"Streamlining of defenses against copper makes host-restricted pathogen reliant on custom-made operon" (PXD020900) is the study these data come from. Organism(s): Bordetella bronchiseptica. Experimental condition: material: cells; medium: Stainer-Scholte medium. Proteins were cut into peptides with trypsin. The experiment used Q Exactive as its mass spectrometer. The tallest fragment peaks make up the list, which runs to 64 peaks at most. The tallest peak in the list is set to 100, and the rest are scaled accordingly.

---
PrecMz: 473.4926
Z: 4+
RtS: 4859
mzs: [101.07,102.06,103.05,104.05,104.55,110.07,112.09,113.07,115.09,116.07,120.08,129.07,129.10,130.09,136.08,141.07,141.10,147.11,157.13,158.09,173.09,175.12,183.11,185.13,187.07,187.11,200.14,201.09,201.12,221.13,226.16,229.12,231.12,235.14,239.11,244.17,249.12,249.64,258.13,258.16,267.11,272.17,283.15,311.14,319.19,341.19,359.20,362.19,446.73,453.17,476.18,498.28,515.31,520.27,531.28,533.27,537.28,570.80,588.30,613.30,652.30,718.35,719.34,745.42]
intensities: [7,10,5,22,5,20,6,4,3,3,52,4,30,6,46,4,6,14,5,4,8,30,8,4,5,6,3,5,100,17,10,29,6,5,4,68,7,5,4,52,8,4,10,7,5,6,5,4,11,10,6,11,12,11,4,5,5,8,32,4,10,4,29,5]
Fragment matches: 175.12 (y1 +R), 515.31 (y4 +PSR), 258.16 (y4^2+), 446.73 (y7^2+ +YVD), 520.27 (y8^2+ +F), 570.80 (y9^2+ +T), 200.14 (b2 +AK), 113.07 (b3^3+ +H), 537.28 (b5 +EA), 652.30 (b6 +D), 158.09 (y1-NH3), 498.28 (y4-NH3), 249.64 (y4-NH3^2+), 613.30 (y5-NH3), 183.11 (b2-NH3), 319.19 (b3-H2O), 341.19 (internal-PSR), 453.17 (internal-HEAD), 102.06 (imm. E), 110.07 (imm. H), 112.09 (imm. R-NH3), 120.08 (imm. F), 136.08 (imm. Y)
Rank 1: AKHEADVTFYVDPSRR (prob. 99%)
Chemical formula: C83H127N25O26 | Mass error: +1.5 ppm | Intensity explained: 39% | Backbone bonds with an ion: 9 of 15 | Taxon: Bordetella bronchiseptica | Neutral mass: 1889.941 Da | Residues the ladder does not order: A1-K2, E4-A5, Y10-D12, P13-R15